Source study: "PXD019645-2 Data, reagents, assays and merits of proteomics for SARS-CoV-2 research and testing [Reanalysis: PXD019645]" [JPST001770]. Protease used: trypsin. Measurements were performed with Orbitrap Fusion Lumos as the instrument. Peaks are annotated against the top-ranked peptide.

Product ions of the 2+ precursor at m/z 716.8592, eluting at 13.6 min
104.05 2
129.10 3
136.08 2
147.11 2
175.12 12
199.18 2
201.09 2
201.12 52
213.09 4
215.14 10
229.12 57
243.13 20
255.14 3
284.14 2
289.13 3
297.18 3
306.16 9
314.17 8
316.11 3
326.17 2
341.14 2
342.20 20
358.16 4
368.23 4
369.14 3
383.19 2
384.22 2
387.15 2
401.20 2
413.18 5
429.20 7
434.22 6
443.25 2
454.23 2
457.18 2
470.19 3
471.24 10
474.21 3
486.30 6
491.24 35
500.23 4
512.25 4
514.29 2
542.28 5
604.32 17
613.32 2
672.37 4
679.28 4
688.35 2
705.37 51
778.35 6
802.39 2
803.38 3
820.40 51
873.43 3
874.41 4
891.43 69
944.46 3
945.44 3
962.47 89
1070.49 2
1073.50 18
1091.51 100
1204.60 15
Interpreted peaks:
imm(M): 104.05
y1: 175.12
EA internal: 201.09
a2: 201.12
TI internal: 215.14
b2: 229.12
IE internal: 243.13
y2-NH3: 289.13
y2: 306.16
IEA internal: 314.17
b3: 342.20
ADTI internal: 401.20
y3: 434.22
b4: 471.24
y4-NH3: 474.21
y4: 491.24
a5: 514.29
b5: 542.28
y5: 604.32
b6: 613.32
y6-NH3: 688.35
y6: 705.37
y7-H2O: 802.39
y7-NH3: 803.38
y7: 820.40
y8-H2O: 873.43
y8-NH3: 874.41
y8: 891.43
y9-H2O: 944.46
y9-NH3: 945.44
y9: 962.47
y10-H2O: 1073.50
y10: 1091.51
y11: 1204.60
Putative peptide: DLIEAADTIGQMR (99%)
Calculated monoisotopic mass: 1431.7028 Da; Intensity explained: 88%; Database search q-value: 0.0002